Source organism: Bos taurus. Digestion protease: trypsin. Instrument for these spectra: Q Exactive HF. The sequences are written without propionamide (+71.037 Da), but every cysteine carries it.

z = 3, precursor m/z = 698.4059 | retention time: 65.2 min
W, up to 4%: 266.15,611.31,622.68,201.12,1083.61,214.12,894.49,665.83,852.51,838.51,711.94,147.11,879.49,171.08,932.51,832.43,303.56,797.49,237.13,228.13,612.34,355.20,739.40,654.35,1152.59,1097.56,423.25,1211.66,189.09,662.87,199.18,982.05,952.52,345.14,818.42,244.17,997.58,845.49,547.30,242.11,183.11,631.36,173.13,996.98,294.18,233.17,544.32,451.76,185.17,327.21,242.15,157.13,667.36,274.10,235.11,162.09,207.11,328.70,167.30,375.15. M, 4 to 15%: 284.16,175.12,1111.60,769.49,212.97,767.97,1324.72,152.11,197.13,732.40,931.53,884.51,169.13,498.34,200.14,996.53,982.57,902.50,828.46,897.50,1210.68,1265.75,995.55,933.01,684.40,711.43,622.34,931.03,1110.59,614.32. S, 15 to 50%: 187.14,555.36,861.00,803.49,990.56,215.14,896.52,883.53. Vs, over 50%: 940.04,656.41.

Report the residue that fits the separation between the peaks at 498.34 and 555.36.
For a gap of 57.02, the match is glycine (G), with residue mass 57.02.

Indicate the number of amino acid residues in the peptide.
The peptide is 20 residues long.

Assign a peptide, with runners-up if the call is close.
LTSADALRPSVVNITGPLIR [99%]

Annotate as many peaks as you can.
{"y1": 175.12, "y4": 498.34, "y5": 555.36, "y6": 656.41, "y6++": 328.70, "y7": 769.49, "y8": 883.53, "y12": 1265.75, "y13++": 711.43, "y14++": 767.97, "y15++": 803.49, "y16++": 861.00, "y17++": 896.52, "y18++": 940.04, "y19++": 990.56, "b2": 215.14, "b8": 828.46, "b11": 1111.60, "b12": 1210.68, "b13": 1324.72, "b13++": 662.87, "y18-H2O++": 931.03, "y18-NH3++": 931.53, "y19-NH3++": 982.05, "b2-H2O": 197.13, "b3-H2O": 284.16, "b4-H2O": 355.20, "b11-H2O++": 547.30, "a2": 187.14, "a11": 1083.61, "int(TS-H2O)": 171.08, "int(TS)": 189.09, "int(NI-CO)": 200.14, "int(VN)": 214.12, "int(NI)": 228.13, "int(SAD)": 274.10, "int(SADA)": 345.14}

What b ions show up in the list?
b2, b8, b11, b12 and b13.

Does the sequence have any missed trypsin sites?
No missed cleavages.

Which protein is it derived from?
Stalled ribosome sensor GCN1 (GCN1, A0A3Q1N191), residues 2307 to 2326 (not unique: other genes encoding it, 1).

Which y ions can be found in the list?
y1, y4, y5, y6, y7, y8, y12, y13, y14, y15, y16, y17, y18 and y19.